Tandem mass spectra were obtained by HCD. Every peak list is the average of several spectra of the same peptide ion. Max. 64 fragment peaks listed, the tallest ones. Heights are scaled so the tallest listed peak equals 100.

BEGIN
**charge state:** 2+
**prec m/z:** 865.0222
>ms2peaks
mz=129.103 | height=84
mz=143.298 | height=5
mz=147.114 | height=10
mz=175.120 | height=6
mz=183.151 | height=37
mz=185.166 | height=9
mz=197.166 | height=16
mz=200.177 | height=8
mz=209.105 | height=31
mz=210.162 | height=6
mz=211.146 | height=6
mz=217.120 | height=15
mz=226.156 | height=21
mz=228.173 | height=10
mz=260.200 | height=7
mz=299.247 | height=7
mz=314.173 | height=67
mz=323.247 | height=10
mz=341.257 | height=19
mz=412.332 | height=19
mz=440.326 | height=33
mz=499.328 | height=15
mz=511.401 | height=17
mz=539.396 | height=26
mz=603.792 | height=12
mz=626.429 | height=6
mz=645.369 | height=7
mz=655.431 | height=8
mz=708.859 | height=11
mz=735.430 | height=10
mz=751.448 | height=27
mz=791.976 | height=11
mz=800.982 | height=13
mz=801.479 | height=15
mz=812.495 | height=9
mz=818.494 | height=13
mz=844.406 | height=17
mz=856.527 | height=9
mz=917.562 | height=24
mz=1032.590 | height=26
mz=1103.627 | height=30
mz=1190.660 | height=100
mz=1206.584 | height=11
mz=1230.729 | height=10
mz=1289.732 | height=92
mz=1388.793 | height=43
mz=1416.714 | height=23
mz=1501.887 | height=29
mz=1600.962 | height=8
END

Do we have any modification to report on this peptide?
No, none to report.

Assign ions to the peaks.
147.114 (y(1)), 260.200 (y(2)), 499.328 (y(5)), 655.431 (y(6)), 818.494 (y(7)), 917.562 (y(8)), 1032.590 (y(9)), 1103.627 (y(10)), 1190.660 (y(11)), 1289.732 (y(12)), 645.369 (y(12)(2+)), 1388.793 (y(13)), 1501.887 (y(14)), 751.448 (y(14)(2+)), 1600.962 (y(15)), 800.982 (y(15)(2+)), 228.173 (b(2)), 341.257 (b(3)), 440.326 (b(4)), 539.396 (b(5)), 626.429 (b(6)), 812.495 (b(8)), 1230.729 (b(11)), 735.430 (b(14)(2+)), 791.976 (b(15)(2+)), 129.103 (y(1)-18), 210.162 (b(2)-18), 211.146 (b(2)-17), 323.247 (b(3)-18), 200.177 (a(2)), 412.332 (a(4)), 511.401 (a(5)), 801.479 (y(15)(2+) 13C)

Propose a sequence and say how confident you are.
KVLVVSADVYRPAAIK, 0.99